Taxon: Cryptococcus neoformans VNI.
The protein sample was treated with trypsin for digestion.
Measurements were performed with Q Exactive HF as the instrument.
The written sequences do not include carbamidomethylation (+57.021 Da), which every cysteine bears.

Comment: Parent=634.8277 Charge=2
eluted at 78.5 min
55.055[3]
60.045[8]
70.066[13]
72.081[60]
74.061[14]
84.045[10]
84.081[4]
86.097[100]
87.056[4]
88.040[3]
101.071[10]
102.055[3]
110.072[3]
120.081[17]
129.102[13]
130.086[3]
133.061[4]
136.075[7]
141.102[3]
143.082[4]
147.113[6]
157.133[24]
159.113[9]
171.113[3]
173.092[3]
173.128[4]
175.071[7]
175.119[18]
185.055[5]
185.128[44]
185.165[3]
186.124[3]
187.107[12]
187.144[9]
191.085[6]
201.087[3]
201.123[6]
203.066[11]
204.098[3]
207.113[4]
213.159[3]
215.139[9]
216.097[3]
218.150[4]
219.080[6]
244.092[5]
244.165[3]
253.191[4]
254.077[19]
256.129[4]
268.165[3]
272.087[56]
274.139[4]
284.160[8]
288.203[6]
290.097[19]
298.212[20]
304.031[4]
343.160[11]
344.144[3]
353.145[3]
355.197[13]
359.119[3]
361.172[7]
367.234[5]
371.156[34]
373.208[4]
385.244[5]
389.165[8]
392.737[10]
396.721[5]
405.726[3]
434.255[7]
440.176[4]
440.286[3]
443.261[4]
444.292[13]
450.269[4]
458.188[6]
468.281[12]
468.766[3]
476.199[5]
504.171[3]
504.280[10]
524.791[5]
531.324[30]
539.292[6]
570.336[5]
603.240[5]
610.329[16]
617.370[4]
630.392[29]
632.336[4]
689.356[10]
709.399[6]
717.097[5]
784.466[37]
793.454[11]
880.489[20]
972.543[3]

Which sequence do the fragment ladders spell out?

The precursor ion at m/z 634.8277 carries charge 2+, so its neutral mass is 1267.641 Da.

y ladder, starting at 19.018 for water plus a proton, read from the C-terminus:
y1 175.119: +156.101 = R
y2 288.203: +113.084 = L/I
y ion 444.292: +156.089 = a gap, perhaps R, or G + V
y ion 531.324: +87.032 = S
y ion 630.392: +99.068 = V
y ion 793.454: +163.062 = Y
y ion 880.489: +87.035 = S
Intact peptide (MH+) less the final y ion: 388.16 = an open gap

Series: b; read from: N-terminus; start: a proton (1.007):
b2 203.066: +202.059 = a gap, perhaps A + M, or D + S
b3 290.097: +87.031 = S
b4 389.165: +99.068 = V
b5 476.199: +87.034 = S

Combined: <gap 202.059>SVSYVS<gap 156.089>LR. These steps give only the mass of each gap. Each L may be isoleucine.

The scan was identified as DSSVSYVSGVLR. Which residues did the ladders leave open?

DS accounts for the 202.059 gap (calc. 202.059).
GV accounts for the 156.089 gap (calc. 156.090).
Its calculated mass is 1267.641 Da, and the precursor gives 1267.641.

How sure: firm
Ion assignments: 86.10: L/I immonium; 72.08: V immonium; 272.09: b3-H2O; 371.16: b4-H2O; 531.32: y5; 630.39: y6; 880.49: y8; 290.10: b3; 175.12: y1; 444.29: y4; 187.11: internal SV; 793.45: y7; 203.07: b2; 159.11: internal SV-CO; 60.05: S immonium; 389.17: b4; 136.08: Y immonium; 175.07: a2; 361.17: a4; 458.19: b5-H2O; 288.20: y2; 476.20: b5; 524.79: y10-H2O(2+); 185.06: b2-H2O; 256.13: internal SSV-H2O; 274.14: internal SSV; 88.04: a1; 185.17: internal VL-CO; 213.16: internal VL